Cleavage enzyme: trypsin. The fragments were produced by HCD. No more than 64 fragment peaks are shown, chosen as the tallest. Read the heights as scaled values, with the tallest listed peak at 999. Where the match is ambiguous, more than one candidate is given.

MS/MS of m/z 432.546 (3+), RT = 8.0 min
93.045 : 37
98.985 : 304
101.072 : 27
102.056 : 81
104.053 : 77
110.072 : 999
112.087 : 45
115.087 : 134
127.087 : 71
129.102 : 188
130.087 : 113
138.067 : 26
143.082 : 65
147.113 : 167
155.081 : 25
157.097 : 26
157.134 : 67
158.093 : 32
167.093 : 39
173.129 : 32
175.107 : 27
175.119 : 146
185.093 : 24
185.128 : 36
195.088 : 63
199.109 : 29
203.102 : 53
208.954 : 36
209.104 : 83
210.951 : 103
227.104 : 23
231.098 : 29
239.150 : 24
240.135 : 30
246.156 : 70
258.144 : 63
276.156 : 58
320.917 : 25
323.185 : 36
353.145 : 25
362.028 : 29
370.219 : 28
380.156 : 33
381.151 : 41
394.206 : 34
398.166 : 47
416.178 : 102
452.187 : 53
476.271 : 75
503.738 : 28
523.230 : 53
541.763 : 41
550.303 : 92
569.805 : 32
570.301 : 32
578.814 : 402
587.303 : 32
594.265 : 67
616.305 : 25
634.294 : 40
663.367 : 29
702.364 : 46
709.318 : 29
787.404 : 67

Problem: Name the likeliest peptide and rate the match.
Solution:
#1 AAAHQDPETVEK, almost certain, 99%

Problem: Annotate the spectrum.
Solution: {"110.072": "immonium H", "129.102": "y1-H2O", "147.113": "y1", "115.087": "a2", "130.087": "y1-NH3", "102.056": "immonium E", "476.271": "y4", "594.265": "b6", "143.082": "b2", "258.144": "y2-H2O", "276.156": "y2", "452.187": "internal AHQD", "702.364": "y6", "381.151": "internal HQD", "541.763": "y9++", "587.303": "y5-H2O", "101.072": "immonium Q"}

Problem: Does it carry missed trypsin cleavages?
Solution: No missed cleavages.

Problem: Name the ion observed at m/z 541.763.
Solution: m/z 541.763 represents y9++, namely the last 9 residues (HQDPETVEK), charge 2+.